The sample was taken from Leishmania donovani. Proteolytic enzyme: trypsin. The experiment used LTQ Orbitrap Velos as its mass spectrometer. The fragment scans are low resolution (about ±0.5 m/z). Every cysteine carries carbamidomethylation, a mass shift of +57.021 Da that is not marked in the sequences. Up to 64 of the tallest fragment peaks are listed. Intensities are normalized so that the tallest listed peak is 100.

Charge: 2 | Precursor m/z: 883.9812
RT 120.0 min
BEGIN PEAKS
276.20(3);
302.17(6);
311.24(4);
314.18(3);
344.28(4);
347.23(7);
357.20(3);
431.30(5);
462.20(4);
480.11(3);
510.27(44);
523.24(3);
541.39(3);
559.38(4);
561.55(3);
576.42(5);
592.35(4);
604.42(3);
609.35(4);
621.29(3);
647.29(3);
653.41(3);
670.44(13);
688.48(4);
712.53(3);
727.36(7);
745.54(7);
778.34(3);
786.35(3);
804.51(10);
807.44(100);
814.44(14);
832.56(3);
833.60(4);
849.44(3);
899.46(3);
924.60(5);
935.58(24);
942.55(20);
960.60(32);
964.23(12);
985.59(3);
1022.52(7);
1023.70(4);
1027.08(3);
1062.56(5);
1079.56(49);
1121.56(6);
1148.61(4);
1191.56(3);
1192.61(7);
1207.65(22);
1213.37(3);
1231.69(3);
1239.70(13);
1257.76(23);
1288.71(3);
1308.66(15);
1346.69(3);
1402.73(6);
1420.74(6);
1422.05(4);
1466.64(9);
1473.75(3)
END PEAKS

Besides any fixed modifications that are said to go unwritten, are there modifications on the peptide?
No.

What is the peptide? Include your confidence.
LVVFTQGSQPTVYATR
How sure: 99%
Other possibilities: -

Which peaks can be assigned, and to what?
{"y2": 276.20, "y3": 347.23, "a4": 431.30, "y4": 510.27, "y5-NH3": 592.35, "y11²⁺": 604.42, "y5": 609.35, "b6-H2O": 670.44, "b6": 688.48, "b7-H2O": 727.36, "b7": 745.54, "a8": 804.51, "y7": 807.44, "b8-H2O": 814.44, "b8": 832.56, "y8": 935.58, "b9-H2O": 942.55, "b9": 960.60, "y9": 1022.52, "y9 M+1": 1023.70, "y10-NH3": 1062.56, "y10": 1079.56, "y11": 1207.65, "b12-H2O": 1239.70, "b12": 1257.76, "y12": 1308.66, "b13-H2O": 1402.73, "b13": 1420.74, "b14-H2O": 1473.75}

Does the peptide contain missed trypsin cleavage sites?
None present.

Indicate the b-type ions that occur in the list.
b6, b7, b8, b9, b12 and b13.

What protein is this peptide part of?
Adenosine kinase (CGC20_7260, A0A504XHR4), residues 259 to 274; number of other genes with the same peptide: 1.